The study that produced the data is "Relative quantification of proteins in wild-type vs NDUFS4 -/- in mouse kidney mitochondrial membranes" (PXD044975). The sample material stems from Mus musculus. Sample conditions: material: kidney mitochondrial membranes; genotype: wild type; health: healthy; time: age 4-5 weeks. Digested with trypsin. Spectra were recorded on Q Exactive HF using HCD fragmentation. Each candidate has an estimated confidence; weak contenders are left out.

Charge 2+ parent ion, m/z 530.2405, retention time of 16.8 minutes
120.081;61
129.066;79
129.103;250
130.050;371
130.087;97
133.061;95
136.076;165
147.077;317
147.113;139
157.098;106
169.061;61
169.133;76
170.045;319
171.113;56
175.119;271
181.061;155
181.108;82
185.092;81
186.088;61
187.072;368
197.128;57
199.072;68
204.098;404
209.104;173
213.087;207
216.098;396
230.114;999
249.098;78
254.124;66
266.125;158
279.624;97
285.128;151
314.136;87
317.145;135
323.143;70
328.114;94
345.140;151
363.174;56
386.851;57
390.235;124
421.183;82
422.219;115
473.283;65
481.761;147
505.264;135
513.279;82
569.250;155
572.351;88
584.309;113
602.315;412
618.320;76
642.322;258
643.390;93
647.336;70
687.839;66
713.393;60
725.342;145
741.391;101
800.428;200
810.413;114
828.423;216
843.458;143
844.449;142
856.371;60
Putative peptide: HQGVM(+15.99)VGMGQ
Reliability: 0.99
PTMs: oxidation on M5
Mass error: +2.6 ppm
Explained intensity: 25%
Cleavages seen: 7 of 9
Observed mass: 1058.466 Da
Stretches of unproven order: H1-Q2, V6-G7
Explained peaks:
120.081;61 "?"
129.066;79 "y1-H2O"
129.103;250 "?"
130.050;371 "y1-NH3"
130.087;97 "?"
133.061;95 "?"
136.076;165 "?"
147.077;317 "y1"
147.113;139 "?"
157.098;106 "?"
169.061;61 "?"
169.133;76 "?"
170.045;319 "?"
171.113;56 "?"
175.119;271 "?"
181.061;155 "?"
181.108;82 "?"
185.092;81 "?"
186.088;61 "y2-H2O"
187.072;368 "y2-NH3"
197.128;57 "?"
199.072;68 "?"
204.098;404 "y2"
209.104;173 "?"
213.087;207 "?"
216.098;396 "?"
230.114;999 "?"
249.098;78 "b2-NH3"
254.124;66 "?"
266.125;158 "b2"
279.624;97 "?"
285.128;151 "b5^2+"
314.136;87 "?"
317.145;135 "?"
323.143;70 "b3"
328.114;94 "?"
345.140;151 "?"
363.174;56 "b7^2+"
386.851;57 "?"
390.235;124 "?"
421.183;82 "?"
422.219;115 "b4"
473.283;65 "?"
481.761;147 "?"
505.264;135 "?"
513.279;82 "?"
569.250;155 "b5"
572.351;88 "?"
584.309;113 "?"
602.315;412 "?"
618.320;76 "?"
642.322;258 "?"
643.390;93 "?"
647.336;70 "?"
687.839;66 "?"
713.393;60 "?"
725.342;145 "b7"
741.391;101 "?"
800.428;200 "?"
810.413;114 "?"
828.423;216 "?"
843.458;143 "?"
844.449;142 "?"
856.371;60 "?"